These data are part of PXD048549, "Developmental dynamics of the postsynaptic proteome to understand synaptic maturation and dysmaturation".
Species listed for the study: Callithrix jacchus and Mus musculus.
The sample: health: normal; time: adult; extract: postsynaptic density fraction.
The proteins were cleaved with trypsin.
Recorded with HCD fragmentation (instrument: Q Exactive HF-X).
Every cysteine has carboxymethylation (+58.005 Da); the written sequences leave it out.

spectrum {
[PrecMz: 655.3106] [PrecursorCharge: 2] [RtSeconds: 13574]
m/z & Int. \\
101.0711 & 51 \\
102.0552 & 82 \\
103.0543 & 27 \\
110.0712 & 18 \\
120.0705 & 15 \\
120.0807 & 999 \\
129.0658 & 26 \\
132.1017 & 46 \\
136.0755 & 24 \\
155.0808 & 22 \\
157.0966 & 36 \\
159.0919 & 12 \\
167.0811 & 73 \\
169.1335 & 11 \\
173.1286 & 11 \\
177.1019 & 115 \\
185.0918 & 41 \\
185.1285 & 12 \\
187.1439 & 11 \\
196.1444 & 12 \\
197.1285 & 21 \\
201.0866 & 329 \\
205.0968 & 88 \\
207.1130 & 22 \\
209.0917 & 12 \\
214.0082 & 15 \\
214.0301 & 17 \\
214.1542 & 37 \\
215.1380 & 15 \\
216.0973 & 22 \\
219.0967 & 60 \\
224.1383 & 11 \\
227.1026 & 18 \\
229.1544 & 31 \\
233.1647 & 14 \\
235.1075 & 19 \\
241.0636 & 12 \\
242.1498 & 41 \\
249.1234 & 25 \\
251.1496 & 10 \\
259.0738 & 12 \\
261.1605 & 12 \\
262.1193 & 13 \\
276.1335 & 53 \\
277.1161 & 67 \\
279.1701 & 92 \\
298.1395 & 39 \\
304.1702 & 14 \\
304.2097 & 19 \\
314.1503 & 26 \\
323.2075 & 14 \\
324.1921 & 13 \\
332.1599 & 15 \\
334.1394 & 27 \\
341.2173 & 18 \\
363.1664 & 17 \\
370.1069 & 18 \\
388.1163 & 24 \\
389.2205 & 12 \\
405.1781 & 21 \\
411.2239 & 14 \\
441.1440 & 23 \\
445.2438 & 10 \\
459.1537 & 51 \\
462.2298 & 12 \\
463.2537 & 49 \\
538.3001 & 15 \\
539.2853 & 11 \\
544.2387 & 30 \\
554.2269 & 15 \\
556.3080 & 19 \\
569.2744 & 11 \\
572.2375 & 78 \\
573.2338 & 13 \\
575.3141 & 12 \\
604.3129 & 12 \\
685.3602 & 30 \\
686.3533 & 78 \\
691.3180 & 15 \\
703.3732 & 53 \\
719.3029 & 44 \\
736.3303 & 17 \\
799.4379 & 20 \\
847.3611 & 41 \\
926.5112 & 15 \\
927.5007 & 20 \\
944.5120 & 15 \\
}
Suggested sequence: CPEALFQPSFL
Conf.: 0.50
Alternative assignments: CPEAIFQPSFL 0.50
Measured neutral mass: 1308.607 Da
Annotated peaks for the first candidate: {"immonium Q": 101.0711, "immonium E": 102.0552, "immonium F": 120.0807, "y1": 132.1017, "int. PS-CO": 157.0966, "int. PS-H2O": 167.0811, "int. PS": 185.0918, "int. AL": 185.1285, "int. EA": 201.0866, "int. SF-CO": 207.1130, "int. PE-H2O": 209.0917, "int. PE": 227.1026, "int. SF": 235.1075, "b2-H2O": 241.0636, "b2": 259.0738, "y2-H2O": 261.1605, "int. FQ": 276.1335, "y2": 279.1701, "int. PEA": 298.1395, "int. PSF-H2O": 314.1503, "int. PSF": 332.1599, "b3-H2O": 370.1069, "b3": 388.1163, "int. LFQ": 389.2205, "int. PEAL": 411.2239, "b4-H2O": 441.1440, "y4-H2O": 445.2438, "b4": 459.1537, "y4": 463.2537, "a5": 544.2387, "b5-H2O": 554.2269, "b5": 572.2375, "int. PEALFQ": 686.3533, "b6": 719.3029, "b7": 847.3611}